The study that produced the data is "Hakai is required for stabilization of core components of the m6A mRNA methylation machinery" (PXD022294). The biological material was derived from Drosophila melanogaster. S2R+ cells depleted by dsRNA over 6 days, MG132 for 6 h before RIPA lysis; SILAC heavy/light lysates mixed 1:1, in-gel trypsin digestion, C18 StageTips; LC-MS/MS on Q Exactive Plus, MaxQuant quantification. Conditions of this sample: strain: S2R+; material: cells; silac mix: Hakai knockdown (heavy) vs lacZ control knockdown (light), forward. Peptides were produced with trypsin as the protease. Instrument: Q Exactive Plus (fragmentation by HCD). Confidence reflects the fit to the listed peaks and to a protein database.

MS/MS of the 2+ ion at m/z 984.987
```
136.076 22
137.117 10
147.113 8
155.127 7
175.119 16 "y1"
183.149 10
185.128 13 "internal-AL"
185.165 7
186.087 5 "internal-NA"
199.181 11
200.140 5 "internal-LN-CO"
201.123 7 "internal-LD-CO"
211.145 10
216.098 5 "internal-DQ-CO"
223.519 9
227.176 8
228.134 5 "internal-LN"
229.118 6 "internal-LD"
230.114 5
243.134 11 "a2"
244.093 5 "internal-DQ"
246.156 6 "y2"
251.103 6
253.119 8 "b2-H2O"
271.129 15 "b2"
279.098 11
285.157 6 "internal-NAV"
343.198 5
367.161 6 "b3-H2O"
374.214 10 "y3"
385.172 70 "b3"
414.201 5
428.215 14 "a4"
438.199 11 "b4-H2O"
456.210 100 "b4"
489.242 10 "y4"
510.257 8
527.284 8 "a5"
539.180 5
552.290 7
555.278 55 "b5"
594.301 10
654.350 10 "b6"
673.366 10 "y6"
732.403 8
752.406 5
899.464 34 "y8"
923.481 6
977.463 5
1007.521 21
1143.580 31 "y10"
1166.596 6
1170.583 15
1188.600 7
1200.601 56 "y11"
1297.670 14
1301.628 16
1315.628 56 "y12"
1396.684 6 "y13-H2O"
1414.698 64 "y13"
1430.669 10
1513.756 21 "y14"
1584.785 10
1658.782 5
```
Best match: [Acetyl]-DLNAVVDGPFPEALDQAR
P(correct): 80%
Lower-ranked matches: nothing close
Observed mass: 1967.959 Da